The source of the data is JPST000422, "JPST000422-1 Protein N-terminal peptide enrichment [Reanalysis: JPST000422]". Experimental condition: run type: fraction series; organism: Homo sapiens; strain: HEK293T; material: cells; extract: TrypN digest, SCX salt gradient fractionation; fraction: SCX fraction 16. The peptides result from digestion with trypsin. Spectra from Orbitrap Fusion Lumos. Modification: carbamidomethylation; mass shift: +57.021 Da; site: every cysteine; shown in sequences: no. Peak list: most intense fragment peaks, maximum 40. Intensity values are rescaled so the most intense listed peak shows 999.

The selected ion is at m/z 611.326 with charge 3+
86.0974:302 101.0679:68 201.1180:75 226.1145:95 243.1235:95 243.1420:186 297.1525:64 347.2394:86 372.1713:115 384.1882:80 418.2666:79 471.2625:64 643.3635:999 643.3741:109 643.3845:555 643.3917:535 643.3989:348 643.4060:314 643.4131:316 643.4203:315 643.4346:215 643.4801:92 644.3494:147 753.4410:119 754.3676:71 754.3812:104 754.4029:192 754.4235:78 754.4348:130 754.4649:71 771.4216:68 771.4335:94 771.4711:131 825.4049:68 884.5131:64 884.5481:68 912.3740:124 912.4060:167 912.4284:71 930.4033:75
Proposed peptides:
  IEEVSDTSSLQPQASLK, probability 0.99
Molecular formula: C77H130N20O31
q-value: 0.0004
Order taken from the database: I1-E2, S5-S9, P12-Q13, S15-K17
Matched peaks: [(86.0974, "Imm-L/I"), (754.4029, "y7-NH3"), (243.1420, "b2"), (753.4410, "y7-H2O"), (372.1713, "b3"), (643.3741, "y6"), (771.4335, "y7"), (347.2394, "y3"), (384.1882, "int(PQAS)"), (418.2666, "y4"), (930.4033, "b9-H2O"), (201.1180, "y4-NH3++"), (101.0679, "Imm-Q"), (471.2625, "b4"), (884.5131, "y8"), (297.1525, "int(PQA)")]